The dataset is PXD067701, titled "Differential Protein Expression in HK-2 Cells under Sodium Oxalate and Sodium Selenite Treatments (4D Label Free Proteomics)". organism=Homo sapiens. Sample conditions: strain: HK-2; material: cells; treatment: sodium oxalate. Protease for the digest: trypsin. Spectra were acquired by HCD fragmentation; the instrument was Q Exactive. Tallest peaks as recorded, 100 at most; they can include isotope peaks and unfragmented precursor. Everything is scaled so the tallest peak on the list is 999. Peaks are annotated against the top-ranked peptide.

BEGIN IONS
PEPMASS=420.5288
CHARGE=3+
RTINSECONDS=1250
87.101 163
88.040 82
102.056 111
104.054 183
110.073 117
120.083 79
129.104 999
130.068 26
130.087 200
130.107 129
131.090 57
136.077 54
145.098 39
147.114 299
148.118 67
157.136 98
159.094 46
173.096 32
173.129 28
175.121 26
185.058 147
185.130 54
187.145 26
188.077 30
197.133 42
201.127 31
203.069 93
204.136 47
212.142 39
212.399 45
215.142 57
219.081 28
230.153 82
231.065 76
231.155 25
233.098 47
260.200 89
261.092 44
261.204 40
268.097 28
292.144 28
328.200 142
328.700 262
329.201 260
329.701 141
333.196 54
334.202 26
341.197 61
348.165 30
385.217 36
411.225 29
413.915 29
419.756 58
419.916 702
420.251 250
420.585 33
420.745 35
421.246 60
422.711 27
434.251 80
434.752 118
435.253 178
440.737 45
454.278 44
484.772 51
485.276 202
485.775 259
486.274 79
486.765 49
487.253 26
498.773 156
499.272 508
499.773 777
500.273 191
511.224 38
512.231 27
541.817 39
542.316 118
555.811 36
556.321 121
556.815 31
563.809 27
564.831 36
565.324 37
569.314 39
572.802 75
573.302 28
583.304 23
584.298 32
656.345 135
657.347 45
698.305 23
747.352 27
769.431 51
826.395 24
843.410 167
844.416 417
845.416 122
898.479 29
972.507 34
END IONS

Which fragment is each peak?
147.11 → y1
204.14 → y2
341.20 → y3
454.28 → y4
569.31 → y5
656.35 → y6
769.43 → y7
385.22 → y7 2+
898.48 → y8
231.07 → b2
129.10 → y1-H2O
130.09 → y1-NH3
440.74 → y8-H2O 2+
88.04 → a1
203.07 → a2
102.06 → imm E
104.05 → imm M
110.07 → imm H
130.11 → y1-H2O isotope
131.09 → y1-NH3 isotope
148.12 → y1 isotope
657.35 → y6 isotope

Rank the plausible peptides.
  DDMELSDLHGK	confident

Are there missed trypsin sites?
It has none.